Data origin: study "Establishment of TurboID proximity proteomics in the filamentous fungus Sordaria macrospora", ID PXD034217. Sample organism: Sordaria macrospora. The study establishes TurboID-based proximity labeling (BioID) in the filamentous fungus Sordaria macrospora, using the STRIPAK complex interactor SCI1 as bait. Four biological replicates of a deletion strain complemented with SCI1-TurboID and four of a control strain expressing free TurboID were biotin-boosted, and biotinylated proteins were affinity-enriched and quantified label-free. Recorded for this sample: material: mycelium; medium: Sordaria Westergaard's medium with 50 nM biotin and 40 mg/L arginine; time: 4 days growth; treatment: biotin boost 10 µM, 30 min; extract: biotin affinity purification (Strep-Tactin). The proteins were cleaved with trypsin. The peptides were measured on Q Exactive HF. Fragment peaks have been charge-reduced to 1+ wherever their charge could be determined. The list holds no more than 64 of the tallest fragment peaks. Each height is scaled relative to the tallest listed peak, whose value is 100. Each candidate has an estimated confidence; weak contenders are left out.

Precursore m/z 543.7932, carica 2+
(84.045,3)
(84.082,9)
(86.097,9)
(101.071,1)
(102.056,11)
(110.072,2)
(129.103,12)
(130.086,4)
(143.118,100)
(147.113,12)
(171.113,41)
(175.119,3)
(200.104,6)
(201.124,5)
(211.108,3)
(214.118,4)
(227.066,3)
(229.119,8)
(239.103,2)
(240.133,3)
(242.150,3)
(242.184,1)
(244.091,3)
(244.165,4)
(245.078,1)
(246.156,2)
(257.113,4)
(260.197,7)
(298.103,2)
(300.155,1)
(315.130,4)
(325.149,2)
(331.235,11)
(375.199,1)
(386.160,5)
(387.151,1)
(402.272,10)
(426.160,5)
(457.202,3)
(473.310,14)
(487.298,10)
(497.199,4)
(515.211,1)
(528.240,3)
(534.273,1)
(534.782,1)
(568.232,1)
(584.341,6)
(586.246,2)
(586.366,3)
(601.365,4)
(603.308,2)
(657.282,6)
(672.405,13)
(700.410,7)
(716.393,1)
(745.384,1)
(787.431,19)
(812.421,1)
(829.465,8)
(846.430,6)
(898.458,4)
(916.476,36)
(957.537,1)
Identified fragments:
* 147.11 = y1 +K
* 260.20 = y2 +L
* 331.24 = y3 +A
* 402.27 = y4 +A
* 473.31 = y5 +A
* 601.37 = y6 +Q
* 672.41 = y7 +A
* 787.43 = y8 +D
* 916.48 = y9 +E
* 171.11 = b2 +AV
* 300.16 = b3 +E
* 129.10 = y1-H2O
* 130.09 = y1-NH3
* 242.18 = y2-H2O
* 584.34 = y6-NH3
* 898.46 = y9-H2O
* 143.12 = a2
* 200.10 = int(AQ)
* 201.12 = int(VE-CO)
* 211.11 = int(VE-H2O)
* 214.12 = int(AAA)
* 227.07 = int(ED-H2O)
* 229.12 = int(VE)
* 245.08 = int(ED)
* 315.13 = int(DAQ)
* 84.05 = E-H2O immonium
* 84.08 = K-NH3 immonium
* 86.10 = L/I immonium
* 101.07 = Q immonium
* 102.06 = E immonium
Best hit: AVEDAQAAALK (prob. 0.99)
Modifications: none
Elemental formula: C46H79N13O17
Mass error: +0.1 ppm
Explained intensity: 78%
Cleavages seen: 9 of 10
Taxon: Sordaria macrospora
Measured neutral mass: 1085.572 Da